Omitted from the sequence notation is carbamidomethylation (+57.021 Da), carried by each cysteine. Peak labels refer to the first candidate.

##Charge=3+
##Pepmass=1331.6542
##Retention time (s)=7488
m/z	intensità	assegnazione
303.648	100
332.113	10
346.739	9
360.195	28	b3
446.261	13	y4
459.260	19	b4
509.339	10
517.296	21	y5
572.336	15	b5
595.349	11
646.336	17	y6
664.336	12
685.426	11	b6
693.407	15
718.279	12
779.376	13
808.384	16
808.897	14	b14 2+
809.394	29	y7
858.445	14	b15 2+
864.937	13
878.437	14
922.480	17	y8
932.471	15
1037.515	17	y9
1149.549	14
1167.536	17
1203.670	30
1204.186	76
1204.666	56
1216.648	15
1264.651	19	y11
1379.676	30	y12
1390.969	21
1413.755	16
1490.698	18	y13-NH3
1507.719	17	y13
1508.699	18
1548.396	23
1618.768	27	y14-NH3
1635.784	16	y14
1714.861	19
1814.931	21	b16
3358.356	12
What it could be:
1) M(+15.99)LVVLLQGTR(+0.98)EEDDVVSEDLVQQDVQDLYEAGELK (prob. 0.95)
Formula: C171H278N42O65S
Share of listed intensity explained: 39%
Source protein: Annexin A6 (ANXA6, P08133)
Protein's organism: Homo sapiens
Observed mass: 3991.941 Da
Order taken from the database: M1-V3, Q7-D14, S17-V21, V25-Q26, G32-K35

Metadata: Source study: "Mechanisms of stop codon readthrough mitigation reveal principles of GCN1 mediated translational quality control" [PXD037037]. Species in the dataset: Caenorhabditis elegans and Homo sapiens. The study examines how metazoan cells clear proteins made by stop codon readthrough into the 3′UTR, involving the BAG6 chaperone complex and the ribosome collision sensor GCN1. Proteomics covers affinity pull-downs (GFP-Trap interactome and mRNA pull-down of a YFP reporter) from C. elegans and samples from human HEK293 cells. Cleaved with trypsin. MS/MS on Q Exactive HF, fragmentation by HCD.